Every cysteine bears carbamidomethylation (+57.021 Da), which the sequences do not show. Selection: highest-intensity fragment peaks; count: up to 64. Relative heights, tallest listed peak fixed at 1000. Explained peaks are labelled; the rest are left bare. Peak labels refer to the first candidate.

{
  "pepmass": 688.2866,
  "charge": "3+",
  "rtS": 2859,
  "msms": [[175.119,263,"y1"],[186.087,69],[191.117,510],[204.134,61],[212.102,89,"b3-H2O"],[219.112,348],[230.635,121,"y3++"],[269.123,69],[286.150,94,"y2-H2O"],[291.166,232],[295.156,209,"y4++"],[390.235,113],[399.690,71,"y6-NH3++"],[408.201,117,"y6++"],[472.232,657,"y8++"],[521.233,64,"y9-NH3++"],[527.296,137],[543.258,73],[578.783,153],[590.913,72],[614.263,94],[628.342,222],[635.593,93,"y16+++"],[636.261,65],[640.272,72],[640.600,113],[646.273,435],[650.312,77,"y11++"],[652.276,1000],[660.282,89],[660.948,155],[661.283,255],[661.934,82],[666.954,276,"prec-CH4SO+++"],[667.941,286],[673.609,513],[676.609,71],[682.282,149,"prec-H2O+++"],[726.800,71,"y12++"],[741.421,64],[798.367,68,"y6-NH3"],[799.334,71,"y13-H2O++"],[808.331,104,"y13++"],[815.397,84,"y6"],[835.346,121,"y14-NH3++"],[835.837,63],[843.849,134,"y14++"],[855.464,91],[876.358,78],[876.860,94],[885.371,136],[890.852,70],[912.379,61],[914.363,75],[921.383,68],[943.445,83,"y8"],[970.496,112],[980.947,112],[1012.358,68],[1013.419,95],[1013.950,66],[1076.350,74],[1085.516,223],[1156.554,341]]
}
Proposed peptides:
1. GTAM(+15.99)AYDQIDGAPEERER with a calcium ion in place of two protons (+37.947 Da) (unlocalised)	probable, 90%
Protein: Elongation factor Tu (tuf, A0ABN3ZL50)

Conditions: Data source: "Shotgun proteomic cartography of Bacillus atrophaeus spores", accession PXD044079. In terms of species, the sample is from Bacillus atrophaeus ATCC 9372. Sample conditions: strain: ATCC 9372; material: spores; extract: SDS-PAGE single band, trypsin digest. Cleaved with trypsin. The instrument in this experiment was Q Exactive HF.